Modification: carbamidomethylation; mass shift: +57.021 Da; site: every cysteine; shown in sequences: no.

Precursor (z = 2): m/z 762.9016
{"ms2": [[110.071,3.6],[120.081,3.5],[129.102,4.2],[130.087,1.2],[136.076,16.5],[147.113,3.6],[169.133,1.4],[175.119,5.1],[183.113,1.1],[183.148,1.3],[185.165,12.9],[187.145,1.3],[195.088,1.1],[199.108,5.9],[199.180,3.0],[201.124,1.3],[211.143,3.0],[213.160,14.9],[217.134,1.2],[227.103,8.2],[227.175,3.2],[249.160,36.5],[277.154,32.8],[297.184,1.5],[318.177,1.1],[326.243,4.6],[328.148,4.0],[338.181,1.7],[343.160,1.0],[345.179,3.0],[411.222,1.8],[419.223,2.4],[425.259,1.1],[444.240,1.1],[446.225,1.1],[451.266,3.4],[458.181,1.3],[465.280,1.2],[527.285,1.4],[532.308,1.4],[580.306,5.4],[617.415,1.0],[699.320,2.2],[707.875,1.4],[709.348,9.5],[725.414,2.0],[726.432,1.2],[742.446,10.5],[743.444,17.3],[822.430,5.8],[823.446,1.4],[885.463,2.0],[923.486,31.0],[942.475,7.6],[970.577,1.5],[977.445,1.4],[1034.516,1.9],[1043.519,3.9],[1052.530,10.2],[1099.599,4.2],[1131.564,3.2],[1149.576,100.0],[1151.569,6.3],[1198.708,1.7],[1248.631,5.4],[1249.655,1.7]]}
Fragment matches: 175.119 = y1; 338.181 = y2; 451.266 = y3; 580.306 = y4; 709.348 = y5; 822.430 = y6; 923.486 = y7; 1052.530 = y8; 1149.576 = y9; 1248.631 = y10; 277.154 = b2; 1034.516 = y8-H2O; 1131.564 = y9-H2O; 249.160 = a2; 199.108 = int(PE-CO); 227.103 = int(PE); 328.148 = int(PET); 699.320 = int(PETLEE); 136.076 = Imm-Y
Top candidate: LYVPETLEEIYR (confidence 0.99)
Modifications: none | Monoisotopic mass: 1523.7872 Da | Error: +1.0 ppm | Cleavages seen: 10 of 11 | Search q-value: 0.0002 | Organism: Apis mellifera | Precursor neutral mass: 1523.789 Da | Order taken from the database: L1-Y2
Another precursor seems to contribute: VIIVENIPLLTNGK, 2+, precursor 761.97. Ions: 147.113 = y1; 213.160 = b2; 318.177 = y3; 326.243 = b3; 419.223 = y4; 532.308 = y5; 742.446 = y7

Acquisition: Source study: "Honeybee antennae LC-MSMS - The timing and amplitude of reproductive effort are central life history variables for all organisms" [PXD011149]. The material is from Apis mellifera. Cleavage enzyme: trypsin. MS used: Q Exactive.